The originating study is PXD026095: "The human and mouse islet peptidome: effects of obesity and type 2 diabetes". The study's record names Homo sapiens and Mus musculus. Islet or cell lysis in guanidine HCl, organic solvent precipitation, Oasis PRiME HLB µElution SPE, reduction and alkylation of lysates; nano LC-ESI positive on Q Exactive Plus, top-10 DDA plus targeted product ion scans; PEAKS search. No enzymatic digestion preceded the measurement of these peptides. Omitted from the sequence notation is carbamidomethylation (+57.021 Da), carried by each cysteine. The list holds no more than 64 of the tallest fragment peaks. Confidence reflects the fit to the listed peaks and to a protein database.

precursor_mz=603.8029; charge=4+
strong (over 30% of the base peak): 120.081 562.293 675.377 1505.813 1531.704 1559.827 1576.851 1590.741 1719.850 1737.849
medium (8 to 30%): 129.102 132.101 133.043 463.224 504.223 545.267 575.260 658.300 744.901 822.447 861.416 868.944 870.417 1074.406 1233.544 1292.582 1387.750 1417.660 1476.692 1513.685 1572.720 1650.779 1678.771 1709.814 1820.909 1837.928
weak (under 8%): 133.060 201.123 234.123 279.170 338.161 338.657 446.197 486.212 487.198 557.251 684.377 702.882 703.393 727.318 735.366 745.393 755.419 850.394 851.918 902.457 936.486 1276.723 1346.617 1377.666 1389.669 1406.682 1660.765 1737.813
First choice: KCNTATCATQRLANFLVRSSN
Probability: 99%
Next best: -
Mods: only the fixed ones; Elemental formula: C98H166N34O33S2; Theoretical neutral mass: 2411.1798 Da; Error: +1.1 ppm; Share of listed intensity explained: 67%; Cleavages seen: 13 of 20; Protein: Islet amyloid polypeptide (Iapp, P12968); Residues: 38-58
Marked peaks: 1590.74 is b14, 562.29 is y5, 120.08 is F immonium, 1576.85 is y14, 1505.81 is y13, 1559.83 is y14-NH3, 1719.85 is y15-NH3, 675.38 is y6, 1837.93 is y16, 1572.72 is b14-H2O, 575.26 is b5, 1476.69 is b13, 1709.81 is a15, 545.27 is y5-NH3, 1820.91 is y16-NH3, 463.22 is y4, 504.22 is b4, 868.94 is y15^2, 658.30 is b6-H2O, 133.04 is C(cam) immonium, 822.45 is y7, 744.90 is y13-NH3^2, 1292.58 is b11, 1387.75 is y12-NH3, 486.21 is b4-H2O, 702.88 is y12^2, 936.49 is y8, 133.06 is y1, 1737.81 is b15, 446.20 is y4-NH3, 487.20 is b4-NH3, 338.66 is b6^2, 557.25 is b5-H2O